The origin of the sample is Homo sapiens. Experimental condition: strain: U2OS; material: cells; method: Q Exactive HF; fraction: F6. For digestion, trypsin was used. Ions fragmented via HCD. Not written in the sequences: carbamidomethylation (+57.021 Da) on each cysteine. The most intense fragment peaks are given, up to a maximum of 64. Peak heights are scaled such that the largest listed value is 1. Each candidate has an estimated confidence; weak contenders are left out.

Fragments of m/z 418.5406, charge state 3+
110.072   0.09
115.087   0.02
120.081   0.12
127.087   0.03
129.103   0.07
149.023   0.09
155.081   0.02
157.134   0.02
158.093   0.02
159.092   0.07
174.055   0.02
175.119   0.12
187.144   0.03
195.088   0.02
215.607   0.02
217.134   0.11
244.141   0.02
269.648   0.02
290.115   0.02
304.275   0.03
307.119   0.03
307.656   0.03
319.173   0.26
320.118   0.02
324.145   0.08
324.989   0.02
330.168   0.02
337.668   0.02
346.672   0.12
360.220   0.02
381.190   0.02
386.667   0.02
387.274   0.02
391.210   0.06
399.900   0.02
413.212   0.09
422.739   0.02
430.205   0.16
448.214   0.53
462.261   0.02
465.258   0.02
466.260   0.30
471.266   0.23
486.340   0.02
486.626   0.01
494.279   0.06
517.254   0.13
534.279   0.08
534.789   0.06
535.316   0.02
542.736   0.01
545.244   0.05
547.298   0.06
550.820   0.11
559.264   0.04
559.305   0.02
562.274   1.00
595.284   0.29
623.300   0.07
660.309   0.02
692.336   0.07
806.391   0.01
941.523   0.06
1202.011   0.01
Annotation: y_1 = 175.119 | y_3 = 319.173 | y_4 = 448.214 | y_5 = 595.284 | y_6 = 692.336 | y_6(2+) = 346.672 | b_2 = 244.141 | b_3 = 391.210 | b_5 = 562.274 | b_6(2+) = 330.168 | b_7 = 806.391 | y_1-NH3 = 158.093 | y_4-H2O = 430.205 | y_4-H2O(2+) = 215.607 | y_6-H2O(2+) = 337.668 | b_5-NH3 = 545.244 | a_5 = 534.279 | imm. F = 120.081
Best match: RSFGNPFEGSR
Confidence in the match: 0.99
Formula: C54H80N18O17; Error: +4.1 ppm; Matched intensity: 56%; Bond coverage: 7 of 10; Observed mass: 1252.600 Da; Order taken from the database: R1-S2, G4-N5, G9-S10